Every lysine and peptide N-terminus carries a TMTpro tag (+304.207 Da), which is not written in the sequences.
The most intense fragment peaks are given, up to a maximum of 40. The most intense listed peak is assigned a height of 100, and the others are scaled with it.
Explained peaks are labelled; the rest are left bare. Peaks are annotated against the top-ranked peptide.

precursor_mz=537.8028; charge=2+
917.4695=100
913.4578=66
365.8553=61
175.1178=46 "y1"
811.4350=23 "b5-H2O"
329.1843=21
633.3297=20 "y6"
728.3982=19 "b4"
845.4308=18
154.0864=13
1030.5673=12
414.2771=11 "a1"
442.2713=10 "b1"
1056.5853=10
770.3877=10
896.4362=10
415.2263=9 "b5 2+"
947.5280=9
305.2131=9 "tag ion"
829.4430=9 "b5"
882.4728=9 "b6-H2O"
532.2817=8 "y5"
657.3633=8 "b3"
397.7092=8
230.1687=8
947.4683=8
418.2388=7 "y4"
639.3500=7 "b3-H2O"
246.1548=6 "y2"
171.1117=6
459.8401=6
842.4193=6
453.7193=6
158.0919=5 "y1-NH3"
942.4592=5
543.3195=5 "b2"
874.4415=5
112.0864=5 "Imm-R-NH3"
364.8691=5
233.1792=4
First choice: HTNATAR
Probability correct: 99%
PTMs: only the fixed ones | Formula: C38[13C]7H76N14[15N]2O14 | Calculated monoisotopic mass: 1073.5902 Da | Mass error: +0.7 ppm | Bond coverage: 6 of 6 | Protein match: Actin-related protein 2/3 complex subunit 2 (Arpc2, Q9CVB6) | Position in protein: 231-237 | Species: Mus musculus | Neutral mass: 1073.591 Da

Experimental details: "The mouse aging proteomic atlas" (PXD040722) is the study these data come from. Taxon: Mus musculus. Experimental condition: strain: C57BL/6J; genotype: wild type; mixed in run: ages 6, 15, 24 and 30 months. The protease used was trypsin. Mass spectrometer: Orbitrap Fusion Lumos.